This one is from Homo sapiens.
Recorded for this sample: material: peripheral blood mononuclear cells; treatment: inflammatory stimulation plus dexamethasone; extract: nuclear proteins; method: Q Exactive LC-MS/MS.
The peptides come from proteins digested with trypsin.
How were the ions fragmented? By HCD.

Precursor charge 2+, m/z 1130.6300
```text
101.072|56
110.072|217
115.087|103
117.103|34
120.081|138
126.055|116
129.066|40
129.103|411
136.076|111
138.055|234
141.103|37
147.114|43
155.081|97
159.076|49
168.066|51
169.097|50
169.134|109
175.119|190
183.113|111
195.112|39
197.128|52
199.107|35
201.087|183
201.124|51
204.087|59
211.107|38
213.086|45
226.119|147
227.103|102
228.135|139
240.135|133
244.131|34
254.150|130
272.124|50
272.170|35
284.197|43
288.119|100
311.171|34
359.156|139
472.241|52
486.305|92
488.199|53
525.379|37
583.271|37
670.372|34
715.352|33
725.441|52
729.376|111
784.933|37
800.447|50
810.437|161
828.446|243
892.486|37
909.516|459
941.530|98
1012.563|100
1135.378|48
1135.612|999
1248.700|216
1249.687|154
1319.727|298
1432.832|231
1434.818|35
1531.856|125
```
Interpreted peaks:
141.103,internal-PA-CO
159.076,internal-SA
169.097,internal-PA
175.119,y1
183.113,b2-H2O
199.107,internal-PT
201.087,internal-AE
201.124,b2
227.103,internal-PE
240.135,internal-PAA
254.150,b3-H2O
272.124,internal-AEA
284.197,internal-VLA
288.119,internal-SAE
359.156,internal-SAEA
472.241,b5
486.305,y4
583.271,b6-H2O
729.376,b7
800.447,a8
810.437,b8-H2O
828.446,b8
892.486,y9-NH3
909.516,y9
941.530,b9
1012.563,b10
1135.612,y11
1248.700,y12
1319.727,y13
1432.832,y14
Best hit: LSAEAEKVLALPEPSPAAPTLR [confident, 99%]
Mods: none | Calculated monoisotopic mass: 2259.2474 Da | Precursor error: -0.9 ppm | Bond coverage: 10 of 21 | Order not fixed by the main ion series: L1-S2, A3-A5, E6-K7, P12-E13, P14-A18, P19-L21